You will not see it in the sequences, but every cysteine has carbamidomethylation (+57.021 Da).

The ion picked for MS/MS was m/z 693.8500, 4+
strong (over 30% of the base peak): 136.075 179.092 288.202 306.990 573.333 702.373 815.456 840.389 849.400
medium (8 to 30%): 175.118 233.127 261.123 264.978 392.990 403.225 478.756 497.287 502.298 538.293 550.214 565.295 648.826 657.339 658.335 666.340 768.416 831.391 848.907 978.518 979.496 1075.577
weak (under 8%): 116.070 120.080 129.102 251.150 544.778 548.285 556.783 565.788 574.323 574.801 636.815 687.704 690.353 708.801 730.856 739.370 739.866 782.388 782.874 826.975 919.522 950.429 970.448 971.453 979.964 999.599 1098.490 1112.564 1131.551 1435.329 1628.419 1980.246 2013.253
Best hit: [+42.0106]-HLFVHIGQSSPSYSDPYLEAVDIR (prob. 90%)
Calculated monoisotopic mass: 2771.3555 Da | Intensity explained: 61% | Protein match: Transcriptional enhancer factor TEF-3 (TEAD4, Q15561) | Stretches of unproven order: H1-S10, P11-D15
Fragment ions: 120.080 F immonium | 136.075 Y immonium | 175.118 y1 | 233.127 PY-CO internal | 251.150 HI internal | 261.123 PY internal | 288.202 y2 | 403.225 y3 | 478.756 b8-H2O++ | 497.287 LFVH internal | 502.298 y4 | 538.293 y9++ | 550.214 PSYSD internal | 565.788 b10-H2O++ | 573.333 y5 | 574.801 b10++ | 658.335 b5-H2O | 702.373 y6 | 739.370 b13-H2O++ | 739.866 b13-NH3++ | 782.874 b14-H2O++ | 815.456 y7 | 840.389 b15-H2O++ | 849.400 b15++ | 970.448 b17-H2O++ | 978.518 y8 | 1075.577 y9 | 1131.551 b10-NH3

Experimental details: Source species: Homo sapiens. Proteolytic enzyme: trypsin. Fragmented using HCD.